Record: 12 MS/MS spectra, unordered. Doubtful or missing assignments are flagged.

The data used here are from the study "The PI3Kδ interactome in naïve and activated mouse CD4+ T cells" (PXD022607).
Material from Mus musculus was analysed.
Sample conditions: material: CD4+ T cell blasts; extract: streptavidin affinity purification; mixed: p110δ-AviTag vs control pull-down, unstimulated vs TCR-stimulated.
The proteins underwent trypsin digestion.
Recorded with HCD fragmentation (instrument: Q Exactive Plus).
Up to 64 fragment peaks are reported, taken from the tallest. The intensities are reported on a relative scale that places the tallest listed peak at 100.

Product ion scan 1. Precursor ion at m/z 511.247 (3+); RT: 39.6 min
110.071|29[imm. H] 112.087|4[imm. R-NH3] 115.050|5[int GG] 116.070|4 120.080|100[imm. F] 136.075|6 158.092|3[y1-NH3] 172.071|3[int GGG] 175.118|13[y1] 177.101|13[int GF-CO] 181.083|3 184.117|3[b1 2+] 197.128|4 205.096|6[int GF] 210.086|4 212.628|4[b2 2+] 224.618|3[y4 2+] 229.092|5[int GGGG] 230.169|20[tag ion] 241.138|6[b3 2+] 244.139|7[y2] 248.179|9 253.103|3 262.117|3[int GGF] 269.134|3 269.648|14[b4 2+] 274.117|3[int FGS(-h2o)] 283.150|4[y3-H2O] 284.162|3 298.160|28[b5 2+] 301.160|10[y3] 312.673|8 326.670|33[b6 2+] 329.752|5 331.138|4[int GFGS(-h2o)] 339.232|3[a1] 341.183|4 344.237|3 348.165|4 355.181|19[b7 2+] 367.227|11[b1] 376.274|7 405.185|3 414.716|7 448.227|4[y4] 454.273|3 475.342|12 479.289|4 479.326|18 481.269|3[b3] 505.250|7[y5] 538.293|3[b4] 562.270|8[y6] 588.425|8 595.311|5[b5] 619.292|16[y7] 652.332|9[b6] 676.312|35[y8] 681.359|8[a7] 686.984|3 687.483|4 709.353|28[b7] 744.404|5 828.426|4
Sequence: (tmt)-HGGGGGGFGGGGFGS(-h2o)R, probability 90%
Formula: C63[13C]4H95N22[15N]O19
Monoisotopic mass: 1530.7279 Da
Share of listed intensity explained: 78%
Backbone bonds with an ion: 15 of 15
From protein: Keratin, type II cytoskeletal 2 epidermal (KRT2, P35908)
Taxon: Homo sapiens

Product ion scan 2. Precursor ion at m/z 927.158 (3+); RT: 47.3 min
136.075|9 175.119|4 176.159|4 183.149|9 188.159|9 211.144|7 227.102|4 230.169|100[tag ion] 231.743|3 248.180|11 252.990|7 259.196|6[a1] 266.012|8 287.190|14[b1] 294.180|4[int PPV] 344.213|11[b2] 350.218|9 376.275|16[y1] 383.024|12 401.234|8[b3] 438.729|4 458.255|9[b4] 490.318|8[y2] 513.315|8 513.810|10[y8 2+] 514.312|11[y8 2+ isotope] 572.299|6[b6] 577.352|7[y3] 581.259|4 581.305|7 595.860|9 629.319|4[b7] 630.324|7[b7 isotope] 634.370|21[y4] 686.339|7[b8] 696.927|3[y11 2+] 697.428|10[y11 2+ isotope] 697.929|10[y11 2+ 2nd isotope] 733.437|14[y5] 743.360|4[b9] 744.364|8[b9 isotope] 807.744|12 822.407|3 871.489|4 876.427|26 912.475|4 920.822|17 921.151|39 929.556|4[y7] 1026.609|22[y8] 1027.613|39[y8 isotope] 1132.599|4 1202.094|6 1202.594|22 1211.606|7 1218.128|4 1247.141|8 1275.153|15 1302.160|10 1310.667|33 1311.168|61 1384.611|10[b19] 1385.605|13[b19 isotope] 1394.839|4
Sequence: (tmt)-GGGGGGGGGGGGGGGGGGQPLRPPVVGSNK(tmt) via the M+3 peak, probability 95%
Formula: C109[13C]8H192N38[15N]2O38
Monoisotopic mass: 2775.4530 Da
Share of listed intensity explained: 49%
Backbone bonds with an ion: 16 of 29
From protein: Actin nucleation-promoting factor WAS (Was, P70315)
Taxon: Mus musculus

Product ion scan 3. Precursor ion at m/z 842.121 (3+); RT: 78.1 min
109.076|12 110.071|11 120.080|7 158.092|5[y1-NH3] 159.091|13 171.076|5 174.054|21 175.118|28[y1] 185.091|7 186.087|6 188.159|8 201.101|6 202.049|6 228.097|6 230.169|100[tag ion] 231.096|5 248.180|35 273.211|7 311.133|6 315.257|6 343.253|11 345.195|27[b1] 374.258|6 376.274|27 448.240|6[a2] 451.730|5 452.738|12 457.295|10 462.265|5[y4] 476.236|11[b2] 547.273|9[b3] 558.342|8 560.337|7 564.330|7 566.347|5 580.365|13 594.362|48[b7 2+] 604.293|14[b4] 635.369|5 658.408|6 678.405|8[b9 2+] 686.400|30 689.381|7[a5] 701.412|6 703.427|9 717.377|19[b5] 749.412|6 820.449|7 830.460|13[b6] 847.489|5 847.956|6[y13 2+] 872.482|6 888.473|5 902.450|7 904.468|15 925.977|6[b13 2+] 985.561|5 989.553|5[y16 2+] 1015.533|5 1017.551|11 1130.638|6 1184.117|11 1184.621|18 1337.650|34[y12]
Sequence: (tmt)-DMAGLLK(tmt)PAAC(cam)TM(diox)LVSSLR, probability 85%; alternatively another sequence or form, probability 15%
Formula: C102[13C]8H192N26[15N]2O32S3
Monoisotopic mass: 2523.3629 Da
Share of listed intensity explained: 44%
Backbone bonds with an ion: 11 of 18

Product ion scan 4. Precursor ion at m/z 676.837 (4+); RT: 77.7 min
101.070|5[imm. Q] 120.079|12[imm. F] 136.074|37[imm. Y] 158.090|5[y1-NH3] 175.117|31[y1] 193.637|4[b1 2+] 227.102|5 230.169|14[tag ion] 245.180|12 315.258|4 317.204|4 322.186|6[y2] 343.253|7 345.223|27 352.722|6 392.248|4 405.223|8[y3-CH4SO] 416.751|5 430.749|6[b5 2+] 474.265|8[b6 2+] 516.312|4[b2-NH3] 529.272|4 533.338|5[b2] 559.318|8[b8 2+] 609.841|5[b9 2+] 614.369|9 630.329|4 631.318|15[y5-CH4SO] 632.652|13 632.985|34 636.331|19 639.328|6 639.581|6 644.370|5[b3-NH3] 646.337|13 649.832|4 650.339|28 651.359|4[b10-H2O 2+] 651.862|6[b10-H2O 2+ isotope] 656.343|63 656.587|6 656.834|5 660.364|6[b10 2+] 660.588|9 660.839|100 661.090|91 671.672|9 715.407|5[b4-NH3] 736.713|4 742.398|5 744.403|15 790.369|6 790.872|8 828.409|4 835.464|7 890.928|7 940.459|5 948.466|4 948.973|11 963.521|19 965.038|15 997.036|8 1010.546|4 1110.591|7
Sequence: (tmt)-RFQAQSLGTTYVYDFPEM(ox)FR via the M+3 peak, probability 85%; alternatively another sequence or form, probability 15%
Formula: C121[13C]4H182N29[15N]O35S
Monoisotopic mass: 2700.3209 Da
Share of listed intensity explained: 24%
Backbone bonds with an ion: 9 of 19
From protein: Acetyl-CoA carboxylase 2 (Acacb, E9Q4Z2)
Taxon: Mus musculus

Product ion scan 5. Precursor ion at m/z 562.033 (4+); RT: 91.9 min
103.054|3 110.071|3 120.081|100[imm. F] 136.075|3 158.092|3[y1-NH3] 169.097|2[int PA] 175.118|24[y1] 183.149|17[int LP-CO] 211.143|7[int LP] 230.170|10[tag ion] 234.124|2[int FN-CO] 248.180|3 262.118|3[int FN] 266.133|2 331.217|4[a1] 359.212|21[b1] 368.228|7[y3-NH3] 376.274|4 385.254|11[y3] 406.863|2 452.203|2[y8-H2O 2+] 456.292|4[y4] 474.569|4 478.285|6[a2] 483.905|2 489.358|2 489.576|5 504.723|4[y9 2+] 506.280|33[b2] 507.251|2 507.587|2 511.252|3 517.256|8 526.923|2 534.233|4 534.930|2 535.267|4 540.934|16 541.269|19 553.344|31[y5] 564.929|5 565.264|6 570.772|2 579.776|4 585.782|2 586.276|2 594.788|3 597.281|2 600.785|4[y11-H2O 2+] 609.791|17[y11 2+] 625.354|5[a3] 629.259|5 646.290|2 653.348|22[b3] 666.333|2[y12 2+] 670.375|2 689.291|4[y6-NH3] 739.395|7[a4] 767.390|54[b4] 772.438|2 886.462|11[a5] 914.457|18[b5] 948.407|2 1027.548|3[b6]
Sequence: (tmt)-EFFNFLPLSSQDPAPIR plus a calcium ion in place of two protons (+37.947 Da), site not determined, probability 90%
From protein: Propionyl-CoA carboxylase beta chain, mitochondrial (Pccb, Q99MN9)
Taxon: Mus musculus

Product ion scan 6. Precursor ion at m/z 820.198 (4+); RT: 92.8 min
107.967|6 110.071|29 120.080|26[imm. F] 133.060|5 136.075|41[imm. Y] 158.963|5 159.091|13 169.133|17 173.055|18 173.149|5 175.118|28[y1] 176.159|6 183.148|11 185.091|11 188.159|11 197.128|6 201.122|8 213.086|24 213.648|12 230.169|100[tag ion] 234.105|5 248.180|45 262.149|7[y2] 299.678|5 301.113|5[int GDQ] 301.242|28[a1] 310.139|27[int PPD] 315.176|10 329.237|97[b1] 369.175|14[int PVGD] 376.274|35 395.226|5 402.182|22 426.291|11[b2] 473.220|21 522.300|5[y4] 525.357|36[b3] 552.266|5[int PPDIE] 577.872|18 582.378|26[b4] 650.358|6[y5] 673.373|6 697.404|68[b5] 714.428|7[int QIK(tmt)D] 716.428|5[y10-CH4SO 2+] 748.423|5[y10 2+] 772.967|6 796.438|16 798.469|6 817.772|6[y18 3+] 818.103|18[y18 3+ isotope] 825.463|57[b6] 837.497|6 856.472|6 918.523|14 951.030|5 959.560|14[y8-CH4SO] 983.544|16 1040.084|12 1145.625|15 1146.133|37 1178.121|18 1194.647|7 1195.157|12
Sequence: (tmt)-VPVGDQPPDIEYQIK(tmt)DM(ox)ILQFISR via the M+2 peak, probability 75%; alternatively (tmt)-VPVGDQPPDIEYQ(deam)IK(tmt)DM(ox)ILQFISR via the M+1 peak, probability 10%
Either deamidation, or the instrument picked a heavier isotope.
From protein: Dynamin-2 (Dnm2, P39054)
Taxon: Mus musculus

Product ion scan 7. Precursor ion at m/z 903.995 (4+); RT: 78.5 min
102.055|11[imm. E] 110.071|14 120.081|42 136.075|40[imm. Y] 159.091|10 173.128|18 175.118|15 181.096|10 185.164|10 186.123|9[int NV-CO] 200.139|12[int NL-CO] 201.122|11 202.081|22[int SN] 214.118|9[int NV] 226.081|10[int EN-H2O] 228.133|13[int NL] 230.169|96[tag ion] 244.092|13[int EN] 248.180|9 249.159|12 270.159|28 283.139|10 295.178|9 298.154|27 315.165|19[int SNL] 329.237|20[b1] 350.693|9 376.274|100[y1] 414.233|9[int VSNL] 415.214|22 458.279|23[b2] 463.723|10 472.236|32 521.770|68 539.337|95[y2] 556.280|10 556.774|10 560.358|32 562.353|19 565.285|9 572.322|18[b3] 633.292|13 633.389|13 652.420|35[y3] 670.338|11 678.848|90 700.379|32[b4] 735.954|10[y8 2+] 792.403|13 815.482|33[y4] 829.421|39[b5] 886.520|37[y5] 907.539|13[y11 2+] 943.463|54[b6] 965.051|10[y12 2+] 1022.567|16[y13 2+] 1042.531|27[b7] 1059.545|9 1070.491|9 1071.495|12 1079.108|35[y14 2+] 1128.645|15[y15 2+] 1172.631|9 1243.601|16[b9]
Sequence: (tmt)-VENQENVSNLVIDDTELK(tmt)QVAYIYK(tmt) via the M+1 peak, probability 99%
Formula: C153[13C]12H266N35[15N]3O51
Monoisotopic mass: 3610.9703 Da
Share of listed intensity explained: 59%
Backbone bonds with an ion: 19 of 24
From protein: Adenylyl cyclase-associated protein 1 (Cap1, P40124)
Taxon: Mus musculus

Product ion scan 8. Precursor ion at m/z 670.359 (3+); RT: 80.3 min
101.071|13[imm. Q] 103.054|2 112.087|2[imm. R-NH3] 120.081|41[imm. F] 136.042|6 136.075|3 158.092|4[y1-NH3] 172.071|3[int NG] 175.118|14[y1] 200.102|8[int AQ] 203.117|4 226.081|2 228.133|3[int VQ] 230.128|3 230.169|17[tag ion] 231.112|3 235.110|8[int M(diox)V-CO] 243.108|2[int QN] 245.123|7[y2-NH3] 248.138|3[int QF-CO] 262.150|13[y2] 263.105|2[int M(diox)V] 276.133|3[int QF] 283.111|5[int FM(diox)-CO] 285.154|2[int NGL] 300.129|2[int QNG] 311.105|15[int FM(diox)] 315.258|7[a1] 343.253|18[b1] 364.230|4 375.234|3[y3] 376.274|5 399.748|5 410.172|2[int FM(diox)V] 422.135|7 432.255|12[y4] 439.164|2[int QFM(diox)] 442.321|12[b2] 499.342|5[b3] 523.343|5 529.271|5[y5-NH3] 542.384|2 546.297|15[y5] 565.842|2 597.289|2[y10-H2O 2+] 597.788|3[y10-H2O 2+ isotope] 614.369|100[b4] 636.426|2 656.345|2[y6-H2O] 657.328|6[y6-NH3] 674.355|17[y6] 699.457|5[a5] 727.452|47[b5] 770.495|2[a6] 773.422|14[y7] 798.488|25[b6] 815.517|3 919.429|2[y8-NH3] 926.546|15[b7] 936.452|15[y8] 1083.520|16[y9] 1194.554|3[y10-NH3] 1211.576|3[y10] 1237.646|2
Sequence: (tmt)-IVGDLAQFM(diox)VQNGLSR, probability 90%
Formula: C84[13C]4H146N23[15N]O27S
Monoisotopic mass: 2008.0615 Da
Share of listed intensity explained: 90%
Backbone bonds with an ion: 15 of 15

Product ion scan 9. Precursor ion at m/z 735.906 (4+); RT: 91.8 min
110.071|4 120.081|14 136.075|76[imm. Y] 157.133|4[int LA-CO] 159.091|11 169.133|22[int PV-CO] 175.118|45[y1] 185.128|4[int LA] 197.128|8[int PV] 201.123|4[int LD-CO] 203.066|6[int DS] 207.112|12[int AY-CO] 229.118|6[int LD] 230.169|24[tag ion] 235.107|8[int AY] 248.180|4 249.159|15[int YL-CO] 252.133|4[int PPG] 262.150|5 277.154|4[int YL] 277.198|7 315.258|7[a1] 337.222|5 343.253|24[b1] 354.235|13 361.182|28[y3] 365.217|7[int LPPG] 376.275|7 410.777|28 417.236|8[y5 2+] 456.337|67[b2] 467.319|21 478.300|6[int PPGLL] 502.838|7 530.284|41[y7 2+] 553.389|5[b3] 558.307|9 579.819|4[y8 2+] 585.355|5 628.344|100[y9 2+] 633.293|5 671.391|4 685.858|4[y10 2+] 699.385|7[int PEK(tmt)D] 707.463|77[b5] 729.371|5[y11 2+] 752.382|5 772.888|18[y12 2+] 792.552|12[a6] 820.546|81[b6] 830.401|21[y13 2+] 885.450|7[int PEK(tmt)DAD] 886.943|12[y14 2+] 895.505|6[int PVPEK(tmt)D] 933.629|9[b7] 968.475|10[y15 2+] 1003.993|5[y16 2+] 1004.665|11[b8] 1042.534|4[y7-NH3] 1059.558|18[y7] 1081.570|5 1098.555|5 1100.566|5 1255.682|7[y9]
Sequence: (tmt)-ILPPGLLAYLDSSDPVPEK(tmt)DADR via the M+1 peak, probability 99%
Formula: C127[13C]8H217N29[15N]2O41
Monoisotopic mass: 2938.6057 Da
Share of listed intensity explained: 83%
Backbone bonds with an ion: 18 of 22
From protein: DnaJ heat shock protein family (Hsp40) member C13 (Dnajc13, D4AFX7)
Taxon: Mus musculus

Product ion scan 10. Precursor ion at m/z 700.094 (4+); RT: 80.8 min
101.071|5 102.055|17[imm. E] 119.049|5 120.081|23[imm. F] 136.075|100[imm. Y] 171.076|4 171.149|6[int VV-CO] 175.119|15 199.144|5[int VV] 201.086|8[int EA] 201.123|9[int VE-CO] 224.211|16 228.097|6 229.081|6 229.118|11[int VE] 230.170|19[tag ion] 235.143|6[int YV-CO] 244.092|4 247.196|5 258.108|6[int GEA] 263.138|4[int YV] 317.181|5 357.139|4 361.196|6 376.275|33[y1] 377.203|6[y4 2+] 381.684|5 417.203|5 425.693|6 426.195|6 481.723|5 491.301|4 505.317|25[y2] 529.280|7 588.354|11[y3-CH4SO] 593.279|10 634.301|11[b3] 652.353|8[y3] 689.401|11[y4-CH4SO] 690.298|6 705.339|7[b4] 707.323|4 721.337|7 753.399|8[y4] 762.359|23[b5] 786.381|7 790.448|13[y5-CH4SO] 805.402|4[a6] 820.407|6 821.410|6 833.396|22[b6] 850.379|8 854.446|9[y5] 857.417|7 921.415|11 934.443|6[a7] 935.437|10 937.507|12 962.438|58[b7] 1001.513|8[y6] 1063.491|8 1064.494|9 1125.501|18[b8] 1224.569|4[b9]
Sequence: (tmt)-W(diox)GEAGAEYVVESTGVFTTM(ox)EK(tmt), probability 85%; alternatively another sequence or form, probability 15%
Formula: C118[13C]8H191N25[15N]2O42S
Monoisotopic mass: 2796.3570 Da
Share of listed intensity explained: 69%
Backbone bonds with an ion: 13 of 20

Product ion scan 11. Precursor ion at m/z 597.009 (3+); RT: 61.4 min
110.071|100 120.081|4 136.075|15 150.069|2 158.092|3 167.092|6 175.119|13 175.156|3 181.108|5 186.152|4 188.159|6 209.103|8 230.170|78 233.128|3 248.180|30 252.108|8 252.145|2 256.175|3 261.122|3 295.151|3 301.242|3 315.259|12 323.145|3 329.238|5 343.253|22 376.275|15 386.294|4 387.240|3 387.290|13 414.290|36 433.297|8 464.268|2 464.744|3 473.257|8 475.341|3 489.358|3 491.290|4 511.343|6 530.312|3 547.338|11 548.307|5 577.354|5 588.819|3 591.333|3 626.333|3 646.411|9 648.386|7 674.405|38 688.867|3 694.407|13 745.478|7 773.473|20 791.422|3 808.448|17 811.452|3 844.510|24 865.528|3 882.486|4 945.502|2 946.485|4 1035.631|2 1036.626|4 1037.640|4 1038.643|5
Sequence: no reliable match

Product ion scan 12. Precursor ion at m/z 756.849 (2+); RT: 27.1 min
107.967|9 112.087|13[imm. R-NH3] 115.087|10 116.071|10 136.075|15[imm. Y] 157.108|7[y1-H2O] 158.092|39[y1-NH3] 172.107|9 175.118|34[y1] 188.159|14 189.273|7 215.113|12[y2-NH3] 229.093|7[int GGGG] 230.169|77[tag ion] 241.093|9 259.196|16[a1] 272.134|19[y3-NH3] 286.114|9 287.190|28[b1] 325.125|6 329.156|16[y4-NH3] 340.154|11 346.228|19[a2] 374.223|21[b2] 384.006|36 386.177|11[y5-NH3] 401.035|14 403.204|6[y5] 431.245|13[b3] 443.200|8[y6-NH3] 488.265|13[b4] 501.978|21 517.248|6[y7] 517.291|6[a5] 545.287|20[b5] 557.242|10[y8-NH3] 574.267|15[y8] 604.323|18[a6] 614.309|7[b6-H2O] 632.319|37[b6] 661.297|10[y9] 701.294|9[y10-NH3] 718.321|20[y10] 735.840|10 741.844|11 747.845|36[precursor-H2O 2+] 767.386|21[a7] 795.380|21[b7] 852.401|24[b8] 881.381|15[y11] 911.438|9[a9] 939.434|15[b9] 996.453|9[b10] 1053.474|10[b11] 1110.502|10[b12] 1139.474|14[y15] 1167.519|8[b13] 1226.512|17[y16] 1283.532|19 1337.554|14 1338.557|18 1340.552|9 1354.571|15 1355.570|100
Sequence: (tmt)-GSGGGSYGSGGGGGGGR, probability 99%
Formula: C56[13C]4H94N21[15N]O24
Monoisotopic mass: 1511.6916 Da
Share of listed intensity explained: 67%
Backbone bonds with an ion: 14 of 16
From protein: Keratin, type II cytoskeletal 1 (KRT1, P04264)
Taxon: Homo sapiens
Peptide ends: one end was not made by the enzyme